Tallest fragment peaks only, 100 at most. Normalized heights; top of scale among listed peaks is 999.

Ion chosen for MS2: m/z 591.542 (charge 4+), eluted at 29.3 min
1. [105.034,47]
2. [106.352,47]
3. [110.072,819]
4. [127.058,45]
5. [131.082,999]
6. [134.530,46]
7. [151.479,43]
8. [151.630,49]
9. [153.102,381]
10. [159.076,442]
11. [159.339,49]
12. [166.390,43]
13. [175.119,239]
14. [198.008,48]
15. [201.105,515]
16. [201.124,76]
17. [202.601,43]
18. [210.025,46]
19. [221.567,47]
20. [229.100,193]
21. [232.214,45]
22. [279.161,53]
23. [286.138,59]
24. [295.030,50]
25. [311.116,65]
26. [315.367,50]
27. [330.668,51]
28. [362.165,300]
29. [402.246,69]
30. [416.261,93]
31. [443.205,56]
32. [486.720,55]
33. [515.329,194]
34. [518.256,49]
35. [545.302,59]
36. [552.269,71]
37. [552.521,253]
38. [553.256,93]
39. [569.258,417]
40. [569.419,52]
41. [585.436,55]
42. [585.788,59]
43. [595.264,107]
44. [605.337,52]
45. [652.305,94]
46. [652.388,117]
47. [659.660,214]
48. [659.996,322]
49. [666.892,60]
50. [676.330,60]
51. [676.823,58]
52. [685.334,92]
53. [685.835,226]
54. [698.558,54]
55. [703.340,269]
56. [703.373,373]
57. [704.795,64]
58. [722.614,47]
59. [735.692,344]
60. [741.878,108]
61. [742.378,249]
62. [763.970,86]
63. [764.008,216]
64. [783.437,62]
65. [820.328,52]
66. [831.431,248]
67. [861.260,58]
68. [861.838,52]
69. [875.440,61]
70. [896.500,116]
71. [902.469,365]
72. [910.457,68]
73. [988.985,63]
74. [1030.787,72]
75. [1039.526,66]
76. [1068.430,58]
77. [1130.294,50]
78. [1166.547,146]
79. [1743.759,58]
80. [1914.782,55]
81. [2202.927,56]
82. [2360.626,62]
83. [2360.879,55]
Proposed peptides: {"SAPMSAAHQLQAMHAQSAELQR": "99%"}
Modified residues: none
Intensity explained: 54%
Protein's organism: Homo sapiens
Stretches of unproven order: S1-A2, S5-Q9, Q11-A12, S17-A18, L20-Q21
Fragment annotation: 110.07 = imm H | 131.08 = a2 | 159.08 = b2 | 175.12 = y1 | 201.11 = int PM-CO | 229.10 = int PM | 416.26 = y3 | 545.30 = y4 | 553.26 = b11-NH3++ | 585.79 = y10++ | 595.26 = int PMSAAH | 659.66 = y18+++ | 660.00 = y18+++ M+1 | 676.33 = y12-H2O++ | 676.82 = y12-NH3++ | 685.33 = y12++ | 703.34 = y19+++ | 703.37 = y6 | 735.69 = y20+++ | 741.88 = y13++ | 831.43 = y7 | 902.47 = y8 | 988.99 = y18++ | 1039.53 = y9

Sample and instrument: Sample species: Homo sapiens. The sample: strain: U2OS; material: cells; extract: SUMO-modified peptides enriched; method: Q Exactive HF, fractionated; fraction: fraction 5. Acquired with HCD fragmentation.